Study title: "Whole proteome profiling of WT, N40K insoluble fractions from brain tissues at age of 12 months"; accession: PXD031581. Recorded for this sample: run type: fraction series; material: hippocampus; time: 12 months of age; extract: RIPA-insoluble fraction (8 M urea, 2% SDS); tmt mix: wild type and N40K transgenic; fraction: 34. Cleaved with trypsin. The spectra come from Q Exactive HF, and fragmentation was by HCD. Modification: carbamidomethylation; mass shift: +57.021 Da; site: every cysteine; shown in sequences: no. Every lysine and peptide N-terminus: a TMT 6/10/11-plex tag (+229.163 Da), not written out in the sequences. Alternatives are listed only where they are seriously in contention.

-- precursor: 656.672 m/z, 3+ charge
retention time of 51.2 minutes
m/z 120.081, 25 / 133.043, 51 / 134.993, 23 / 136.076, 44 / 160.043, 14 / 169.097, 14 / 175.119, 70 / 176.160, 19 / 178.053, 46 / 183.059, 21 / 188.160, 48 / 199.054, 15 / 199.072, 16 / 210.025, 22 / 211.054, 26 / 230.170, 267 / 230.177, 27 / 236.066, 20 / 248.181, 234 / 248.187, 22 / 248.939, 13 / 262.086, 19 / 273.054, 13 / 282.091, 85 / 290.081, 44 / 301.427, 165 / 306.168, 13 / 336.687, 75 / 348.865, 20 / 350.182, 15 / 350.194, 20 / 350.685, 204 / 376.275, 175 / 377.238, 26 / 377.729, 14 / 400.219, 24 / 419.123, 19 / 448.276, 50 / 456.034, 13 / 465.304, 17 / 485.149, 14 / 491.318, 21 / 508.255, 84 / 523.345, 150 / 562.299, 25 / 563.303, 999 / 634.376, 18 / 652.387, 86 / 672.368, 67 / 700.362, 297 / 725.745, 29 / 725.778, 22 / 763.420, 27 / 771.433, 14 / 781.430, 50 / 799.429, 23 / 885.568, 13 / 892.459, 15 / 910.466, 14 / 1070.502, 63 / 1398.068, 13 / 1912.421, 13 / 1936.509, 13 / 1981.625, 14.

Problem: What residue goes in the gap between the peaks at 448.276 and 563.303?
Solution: Observed difference: 115.027. Matching residue: aspartate (D). Residue mass: 115.027.

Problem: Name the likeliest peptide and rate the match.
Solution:
* FADHVVCEEEFK (99%)

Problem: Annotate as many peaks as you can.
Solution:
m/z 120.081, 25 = F immonium / 133.043, 51 = C(cam) immonium / 134.993, 23 = n/a / 136.076, 44 = n/a / 160.043, 14 = n/a / 169.097, 14 = n/a / 175.119, 70 = n/a / 176.160, 19 = n/a / 178.053, 46 = n/a / 183.059, 21 = n/a / 188.160, 48 = n/a / 199.054, 15 = n/a / 199.072, 16 = n/a / 210.025, 22 = n/a / 211.054, 26 = n/a / 230.170, 267 = cleaved tag / 230.177, 27 = n/a / 236.066, 20 = n/a / 248.181, 234 = n/a / 248.187, 22 = n/a / 248.939, 13 = n/a / 262.086, 19 = int CE-CO / 273.054, 13 = n/a / 282.091, 85 = n/a / 290.081, 44 = int CE / 301.427, 165 = n/a / 306.168, 13 = n/a / 336.687, 75 = n/a / 348.865, 20 = n/a / 350.182, 15 = n/a / 350.194, 20 = n/a / 350.685, 204 = b4^2+ / 376.275, 175 = y1 / 377.238, 26 = b1 / 377.729, 14 = n/a / 400.219, 24 = b5^2+ / 419.123, 19 = int CEE / 448.276, 50 = b2 / 456.034, 13 = n/a / 465.304, 17 = n/a / 485.149, 14 = n/a / 491.318, 21 = n/a / 508.255, 84 = n/a / 523.345, 150 = y2 / 562.299, 25 = n/a / 563.303, 999 = b3 / 634.376, 18 = y3-H2O / 652.387, 86 = y3 / 672.368, 67 = a4 / 700.362, 297 = b4 / 725.745, 29 = n/a / 725.778, 22 = n/a / 763.420, 27 = y4-H2O / 771.433, 14 = a5 / 781.430, 50 = y4 / 799.429, 23 = b5 / 885.568, 13 = n/a / 892.459, 15 = y5-H2O / 910.466, 14 = y5 / 1070.502, 63 = y6 / 1398.068, 13 = n/a / 1912.421, 13 = n/a / 1936.509, 13 = n/a / 1981.625, 14 = n/a.